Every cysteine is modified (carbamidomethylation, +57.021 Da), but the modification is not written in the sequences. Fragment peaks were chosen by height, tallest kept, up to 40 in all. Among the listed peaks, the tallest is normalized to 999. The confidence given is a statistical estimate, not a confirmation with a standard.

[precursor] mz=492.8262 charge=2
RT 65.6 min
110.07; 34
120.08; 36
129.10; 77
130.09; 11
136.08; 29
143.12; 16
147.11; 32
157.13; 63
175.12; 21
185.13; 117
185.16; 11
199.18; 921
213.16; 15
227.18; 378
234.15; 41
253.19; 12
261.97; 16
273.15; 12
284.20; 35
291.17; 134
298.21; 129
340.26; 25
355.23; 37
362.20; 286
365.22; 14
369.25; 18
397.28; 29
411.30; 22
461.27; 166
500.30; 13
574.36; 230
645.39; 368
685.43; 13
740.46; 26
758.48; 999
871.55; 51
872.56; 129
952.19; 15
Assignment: IILALVAGSK
Confidence in the match: very high
Also possible: none close
Mods: none | Formula: C46H85N11O12 | Precursor mass error: -0.1 ppm | Share of listed intensity explained: 92% | Protein's organism: Drosophila melanogaster | Order taken from the database: none
Annotation: 147.11 -> y1+, 234.15 -> y2+, 291.17 -> y3+, 362.20 -> y4+, 461.27 -> y5+, 574.36 -> y6+, 645.39 -> y7+, 758.48 -> y8+, 871.55 -> y9+, 227.18 -> b2+, 340.26 -> b3+, 411.30 -> b4+, 129.10 -> y1-H2O+, 130.09 -> y1-NH3+, 273.15 -> y3-H2O+, 740.46 -> y8-H2O+, 199.18 -> a2+, 157.13 -> int(LA-CO), 185.13 -> int(LA), 185.16 -> int(LV-CO), 213.16 -> int(LV), 284.20 -> int(ALV), 298.21 -> int(ILA), 355.23 -> int(ALVA), 397.28 -> int(LALV)

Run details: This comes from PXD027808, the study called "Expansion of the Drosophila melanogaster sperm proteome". Derived from Drosophila melanogaster. Enzyme: trypsin. Acquisition was done on Q Exactive.